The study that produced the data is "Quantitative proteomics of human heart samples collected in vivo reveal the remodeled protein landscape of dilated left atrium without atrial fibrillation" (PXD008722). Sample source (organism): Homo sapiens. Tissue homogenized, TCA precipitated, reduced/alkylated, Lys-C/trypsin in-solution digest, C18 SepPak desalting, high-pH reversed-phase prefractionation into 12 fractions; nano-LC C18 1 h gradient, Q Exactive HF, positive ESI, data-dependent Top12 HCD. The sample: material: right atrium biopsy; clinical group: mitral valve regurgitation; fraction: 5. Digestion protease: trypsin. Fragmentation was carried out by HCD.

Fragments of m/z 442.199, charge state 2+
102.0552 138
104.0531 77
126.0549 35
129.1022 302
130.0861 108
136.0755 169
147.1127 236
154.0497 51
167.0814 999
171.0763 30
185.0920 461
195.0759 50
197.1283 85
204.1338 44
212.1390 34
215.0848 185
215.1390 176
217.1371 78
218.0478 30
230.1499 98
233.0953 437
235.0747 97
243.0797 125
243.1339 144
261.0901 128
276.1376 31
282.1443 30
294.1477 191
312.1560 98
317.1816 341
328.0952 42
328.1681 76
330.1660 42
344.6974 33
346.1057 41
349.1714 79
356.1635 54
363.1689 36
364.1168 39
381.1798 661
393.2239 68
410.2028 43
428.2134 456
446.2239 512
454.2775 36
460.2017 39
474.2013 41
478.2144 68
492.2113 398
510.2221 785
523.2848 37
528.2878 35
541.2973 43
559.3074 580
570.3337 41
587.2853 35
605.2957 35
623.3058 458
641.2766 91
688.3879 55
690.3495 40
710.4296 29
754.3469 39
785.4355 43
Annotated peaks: 147.1127 -> y1 +K, 294.1477 -> y2 +M(ox), 381.1798 -> y3 +S, 510.2221 -> y4 +E, 623.3058 -> y5 +I, 312.1560 -> y5^2, 754.3469 -> y6 +M, 261.0901 -> b2 +EM, 129.1022 -> y1-H2O, 130.0861 -> y1-NH3, 230.1499 -> y2-CH4SO, 276.1376 -> y2-H2O, 317.1816 -> y3-CH4SO, 363.1689 -> y3-H2O, 446.2239 -> y4-CH4SO, 492.2113 -> y4-H2O, 559.3074 -> y5-CH4SO, 605.2957 -> y5-H2O, 690.3495 -> y6-CH4SO, 243.0797 -> b2-H2O, 356.1635 -> b3-H2O, 102.0552 -> a1, 233.0953 -> a2, 330.1660 -> int. IES, 346.1057 -> int. ESM(ox)-H2O, 364.1168 -> int. ESM(ox), 104.0531 -> immonium M
Top candidate: EMIESM(ox)K
Estimated confidence: near certain
Monoisotopic mass: 882.3827 Da; Explained intensity: 60%; Backbone bonds with an ion: 6 of 6; Order taken from the database: none